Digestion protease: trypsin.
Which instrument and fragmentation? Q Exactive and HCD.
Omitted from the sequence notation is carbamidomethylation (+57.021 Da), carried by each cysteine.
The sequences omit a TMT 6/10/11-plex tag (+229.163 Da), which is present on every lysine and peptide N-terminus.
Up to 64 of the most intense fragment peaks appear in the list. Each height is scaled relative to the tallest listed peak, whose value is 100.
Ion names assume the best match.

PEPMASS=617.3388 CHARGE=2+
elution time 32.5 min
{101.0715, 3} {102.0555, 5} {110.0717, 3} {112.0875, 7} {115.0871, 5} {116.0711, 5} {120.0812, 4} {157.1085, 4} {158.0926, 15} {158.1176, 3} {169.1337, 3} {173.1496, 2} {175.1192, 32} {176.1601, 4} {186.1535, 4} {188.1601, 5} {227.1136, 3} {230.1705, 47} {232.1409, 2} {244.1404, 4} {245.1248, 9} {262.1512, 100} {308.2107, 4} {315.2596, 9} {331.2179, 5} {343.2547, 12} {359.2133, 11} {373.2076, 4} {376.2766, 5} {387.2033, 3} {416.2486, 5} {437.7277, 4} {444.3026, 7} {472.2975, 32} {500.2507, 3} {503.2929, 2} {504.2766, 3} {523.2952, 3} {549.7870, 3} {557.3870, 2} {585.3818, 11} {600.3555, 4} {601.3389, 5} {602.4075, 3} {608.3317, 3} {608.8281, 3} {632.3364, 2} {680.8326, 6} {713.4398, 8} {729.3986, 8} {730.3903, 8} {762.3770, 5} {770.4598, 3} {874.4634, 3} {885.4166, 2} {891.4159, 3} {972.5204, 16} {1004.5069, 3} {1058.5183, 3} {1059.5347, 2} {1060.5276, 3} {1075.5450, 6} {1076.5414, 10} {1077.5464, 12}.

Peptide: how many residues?
Number of residues: 9.

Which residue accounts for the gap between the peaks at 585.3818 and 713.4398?
Measured gap 128.0580 versus residue mass 128.0586: a match to glutamine (Q).

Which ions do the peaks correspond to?
175.12: y1, 262.15: y2, 762.38: y7, 891.42: y8, 343.25: b1, 472.30: b2, 585.38: b3, 713.44: b4, 770.46: b5, 972.52: b7, 157.11: y1-18, 158.09: y1-17, 244.14: y2-18, 245.12: y2-17, 315.26: a1, 444.30: a2, 557.39: a3, 608.33: precursor-18^2, 608.83: precursor-17^2, 101.07: imm Q, 102.06: imm E, 112.09: imm R-17, 230.17: tag ion

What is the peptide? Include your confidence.
LELQGSN[Deamidated]SR [confident, 99%]

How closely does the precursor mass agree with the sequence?
Error in ppm: +5.4 (calculated m/z 617.3355).

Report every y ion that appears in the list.
y1, y2, y7 and y8.

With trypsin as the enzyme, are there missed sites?
None.

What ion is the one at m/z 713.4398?
The ion b4 accounts for m/z 713.4398: the first 4 residues (LELQ), charge 1+.